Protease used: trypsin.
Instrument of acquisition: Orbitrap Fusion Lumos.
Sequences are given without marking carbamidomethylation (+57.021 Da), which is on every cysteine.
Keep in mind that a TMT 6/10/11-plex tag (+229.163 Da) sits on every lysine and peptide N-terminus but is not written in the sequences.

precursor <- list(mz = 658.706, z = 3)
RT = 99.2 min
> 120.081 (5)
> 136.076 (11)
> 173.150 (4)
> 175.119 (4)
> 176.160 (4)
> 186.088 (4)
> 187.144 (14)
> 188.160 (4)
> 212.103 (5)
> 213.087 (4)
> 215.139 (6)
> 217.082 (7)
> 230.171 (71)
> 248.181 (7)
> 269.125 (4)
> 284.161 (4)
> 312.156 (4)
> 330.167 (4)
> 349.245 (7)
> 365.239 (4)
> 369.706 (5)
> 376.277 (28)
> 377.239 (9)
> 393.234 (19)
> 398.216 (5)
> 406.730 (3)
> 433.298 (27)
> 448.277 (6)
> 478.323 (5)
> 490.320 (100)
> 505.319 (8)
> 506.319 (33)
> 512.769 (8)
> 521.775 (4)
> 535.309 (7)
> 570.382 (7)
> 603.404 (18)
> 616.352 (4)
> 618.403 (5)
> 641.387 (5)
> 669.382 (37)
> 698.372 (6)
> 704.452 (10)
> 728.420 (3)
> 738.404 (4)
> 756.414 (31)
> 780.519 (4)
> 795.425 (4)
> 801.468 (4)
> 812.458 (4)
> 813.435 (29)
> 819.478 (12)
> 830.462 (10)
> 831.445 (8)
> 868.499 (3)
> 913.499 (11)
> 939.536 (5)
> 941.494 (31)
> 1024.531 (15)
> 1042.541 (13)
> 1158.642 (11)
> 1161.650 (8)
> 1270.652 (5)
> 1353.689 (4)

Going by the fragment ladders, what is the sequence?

The neutral mass of the precursor (m/z 658.706, 3+) is 1973.096 Da.

y ladder, starting at 19.018 for water plus a proton, read from the C-terminus:
y1 376.277: +357.259 = K(+229.16)
y2 433.298: +57.021 = G
y3 490.320: +57.022 = G
y4 603.404: +113.084 = L/I
y5 704.452: +101.048 = T
y6 819.478: +115.026 = D
Difference between MH+ and the last y ion: 1154.63 = a gap (residues unknown)

b ions, from the N-terminus, starting at a proton (1.007):
b1 393.234: +392.227 = Y with the terminal +229.16
b2 506.319: +113.085 = L/I
b3 669.382: +163.063 = Y
b4 756.414: +87.032 = S
b5 813.435: +57.021 = G
b6 941.494: +128.059 = Q
b7 1042.541: +101.047 = T
b9 1270.652: +228.111 = a gap consistent with D + L/I, or E + V, or M + P

The complement of y 819.478 lies 113.09 from b 1042.541: L/I

YLYSGQTLDTLGGK is the matched peptide, and its calculated mass is 1973.088 Da. The ladders do not distinguish L from I.

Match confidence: 0.99
Fragment matches:
m/z 136.076: Imm-Y
m/z 186.088: internal GQ
m/z 187.144: internal TL-CO
m/z 215.139: internal TL
m/z 217.082: internal DT
m/z 230.171: whole tag
m/z 312.156: internal TLD-H2O
m/z 330.167: internal TLD
m/z 365.239: a1
m/z 376.277: y1
m/z 393.234: b1
m/z 433.298: y2
m/z 478.323: a2
m/z 490.320: y3
m/z 506.319: b2
m/z 603.404: y4
m/z 641.387: a3
m/z 669.382: b3
m/z 704.452: y5
m/z 728.420: a4
m/z 738.404: b4-H2O
m/z 756.414: b4
m/z 795.425: b5-H2O
m/z 801.468: y6-H2O
m/z 813.435: b5
m/z 819.478: y6
m/z 913.499: a6
m/z 941.494: b6
m/z 1024.531: b7-H2O
m/z 1042.541: b7
m/z 1270.652: b9
m/z 1353.689: b10-H2O